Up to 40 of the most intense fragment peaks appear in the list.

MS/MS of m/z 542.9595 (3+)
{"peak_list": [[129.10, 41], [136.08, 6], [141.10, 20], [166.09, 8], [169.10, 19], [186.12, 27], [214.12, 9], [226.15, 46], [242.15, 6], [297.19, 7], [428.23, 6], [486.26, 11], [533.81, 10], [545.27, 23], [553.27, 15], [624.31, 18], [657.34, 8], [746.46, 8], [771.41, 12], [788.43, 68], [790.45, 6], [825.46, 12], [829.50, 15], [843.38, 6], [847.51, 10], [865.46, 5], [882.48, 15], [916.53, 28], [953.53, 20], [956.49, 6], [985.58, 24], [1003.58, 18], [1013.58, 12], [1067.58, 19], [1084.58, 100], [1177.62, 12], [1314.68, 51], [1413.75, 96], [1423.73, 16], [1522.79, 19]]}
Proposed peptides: {"NVVHRLFHASYGAR": "90%"}
Modified residues: none
Formula: C73H111N25O18
Intensity explained: 27%
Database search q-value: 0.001
Protein: Integrin alpha-X (ITGAX, P20702)
Protein positions: 234-247
Taxon: Homo sapiens
Measured neutral mass: 1625.857 Da
Order not fixed by the main ion series: N1-V2, R5-H8, S10-R14
Assignments:
- 553.27: y5
- 624.31: y6
- 1177.62: y10
- 1314.68: y11
- 1413.75: y12
- 214.12: b2
- 186.12: a2
- 136.08: Y immonium

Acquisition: Origin (species): Homo sapiens. Experimental condition: strain: C1R.B*07:02; material: B-lymphoblastoid cells; genotype: transfected with HLA-B*07:02; treatment: uninfected; extract: HLA class I peptides immunopurified with W6/32 antibody; fraction: pool 7. These peptides were analyzed without prior protease digestion. Note that the instrument was Q Exactive.